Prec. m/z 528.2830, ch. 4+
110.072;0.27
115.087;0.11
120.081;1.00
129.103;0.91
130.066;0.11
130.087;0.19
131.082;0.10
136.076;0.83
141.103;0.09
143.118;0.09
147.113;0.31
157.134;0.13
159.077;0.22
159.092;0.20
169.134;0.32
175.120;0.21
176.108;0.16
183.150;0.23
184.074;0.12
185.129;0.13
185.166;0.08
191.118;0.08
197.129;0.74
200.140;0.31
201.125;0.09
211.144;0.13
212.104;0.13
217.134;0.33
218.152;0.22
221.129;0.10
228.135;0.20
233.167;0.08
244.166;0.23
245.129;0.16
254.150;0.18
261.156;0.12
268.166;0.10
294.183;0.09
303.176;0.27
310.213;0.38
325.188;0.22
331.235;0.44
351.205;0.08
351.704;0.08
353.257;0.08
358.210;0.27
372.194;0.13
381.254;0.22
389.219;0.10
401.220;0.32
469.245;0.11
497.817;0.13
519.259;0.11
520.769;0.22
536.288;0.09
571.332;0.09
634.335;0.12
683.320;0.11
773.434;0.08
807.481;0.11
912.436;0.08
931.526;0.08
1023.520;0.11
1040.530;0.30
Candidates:
1. YKPFPPLNLPDRQWPNK 0.90
Modifications: none; Monoisotopic mass: 2109.1160 Da; Precursor error: -6.2 ppm; Intensity explained: 39%; Bond coverage: 7 of 16; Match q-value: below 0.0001; Protein: 2-isopropylmalate synthase (leu-4, Q7SFM2); Measured neutral mass: 2109.103 Da; Stretches of unproven order: Y1-P3, P5-L7, N8-L9, P10-W14
Peak identities:
ion	m/z
y_1+	147.113
y_2+	261.156
y_2++	131.082
y_3+	358.210
y_8+	1040.530
y_8++	520.769
y_10++	634.335
b_3+	389.219
b_4+	536.288
y_1-H2O+	129.103
y_1-NH3+	130.087
b_3-NH3+	372.194
b_4-NH3+	519.259
int. PLN	325.188
imm F	120.081
imm Y	136.076
imm W	159.092

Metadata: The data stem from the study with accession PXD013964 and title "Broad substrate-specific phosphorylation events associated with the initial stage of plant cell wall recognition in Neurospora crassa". organism=Neurospora crassa. Sample conditions: strain: FGSC 2489; genotype: wild type; medium: Vogel's salts, pre-grown on 2% sucrose; treatment: D-xylose; dose: 2 mM; time: 2 minute. For digestion, trypsin was used. Acquisition instrument: Q Exactive.